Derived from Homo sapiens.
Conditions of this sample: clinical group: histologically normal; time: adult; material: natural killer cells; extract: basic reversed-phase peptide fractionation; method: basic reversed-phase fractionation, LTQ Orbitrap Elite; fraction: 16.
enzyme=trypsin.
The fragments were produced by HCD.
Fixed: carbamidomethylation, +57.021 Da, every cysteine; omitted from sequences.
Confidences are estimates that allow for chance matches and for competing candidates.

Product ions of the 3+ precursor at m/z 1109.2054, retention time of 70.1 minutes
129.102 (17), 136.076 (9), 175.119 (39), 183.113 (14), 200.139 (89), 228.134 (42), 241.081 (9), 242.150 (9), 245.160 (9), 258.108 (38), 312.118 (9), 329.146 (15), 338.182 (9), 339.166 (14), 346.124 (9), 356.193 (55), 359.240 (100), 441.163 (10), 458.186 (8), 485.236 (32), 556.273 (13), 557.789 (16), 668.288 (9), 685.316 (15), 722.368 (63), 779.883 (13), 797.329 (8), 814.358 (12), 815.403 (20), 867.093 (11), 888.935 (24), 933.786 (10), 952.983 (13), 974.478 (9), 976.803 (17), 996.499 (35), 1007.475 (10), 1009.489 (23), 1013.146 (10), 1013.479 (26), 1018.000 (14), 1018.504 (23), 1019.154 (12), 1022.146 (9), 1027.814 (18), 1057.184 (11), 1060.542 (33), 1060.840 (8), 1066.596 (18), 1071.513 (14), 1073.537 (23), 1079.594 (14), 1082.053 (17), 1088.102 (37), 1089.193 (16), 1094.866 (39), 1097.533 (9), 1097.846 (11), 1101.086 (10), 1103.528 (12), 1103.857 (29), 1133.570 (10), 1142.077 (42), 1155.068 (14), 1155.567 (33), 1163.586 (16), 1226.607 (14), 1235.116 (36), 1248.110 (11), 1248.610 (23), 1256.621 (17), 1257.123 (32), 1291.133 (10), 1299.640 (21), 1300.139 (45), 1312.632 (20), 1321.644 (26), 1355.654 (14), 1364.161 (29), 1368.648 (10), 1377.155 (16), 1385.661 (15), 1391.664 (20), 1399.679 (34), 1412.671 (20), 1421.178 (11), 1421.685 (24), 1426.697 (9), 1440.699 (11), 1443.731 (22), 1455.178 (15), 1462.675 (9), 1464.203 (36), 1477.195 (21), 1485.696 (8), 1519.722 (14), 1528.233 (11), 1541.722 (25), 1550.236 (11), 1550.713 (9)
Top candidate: NLQEAEEWYK[Carbamyl]SKFADLSEAANRNNDALR (75%); NLQEAEEWYKSK[Carbamyl]FADLSEAANRNNDALR (20%)
The peaks do not settle the modification site.
Protein: Vimentin (VIM, P08670)
Measured neutral mass: 3324.594 Da
Interpreted peaks, taking the likeliest candidate: 136.08: Imm-Y, 175.12: y1+, 200.14: a2+, 228.13: b2+, 242.15: int. LQ, 258.11: int. QE, 329.15: int. QEA, 338.18: b3-H2O+, 339.17: b3-NH3+, 356.19: b3+, 359.24: y3+, 458.19: int. QEAE, 485.24: b4+, 556.27: b5+, 557.79: y10++, 668.29: b6-NH3+, 685.32: b6+, 722.37: y13++, 779.88: y14++, 797.33: b7-NH3+, 814.36: b7+, 815.40: y15++, 888.94: y16++, 952.98: y17++, 996.50: y18++, 1073.54: y19-NH3++, 1082.05: y19++, 1103.53: precursor-NH3+++, 1103.86: precursor-NH3+++ 13C, 1155.07: y20-NH3++, 1155.57: y20-NH3++ 13C, 1163.59: y20++, 1248.11: y21-NH3++, 1248.61: y21-NH3++ 13C, 1256.62: y21++, 1257.12: y21++ 13C, 1312.63: b22++, 1377.16: y23-NH3++, 1385.66: y23++, 1412.67: y24-NH3++, 1421.18: y24++, 1421.69: y24++ 13C, 1426.70: y13-NH3+, 1443.73: y13+, 1477.20: y25-NH3++, 1485.70: y25++, 1541.72: y14-NH3+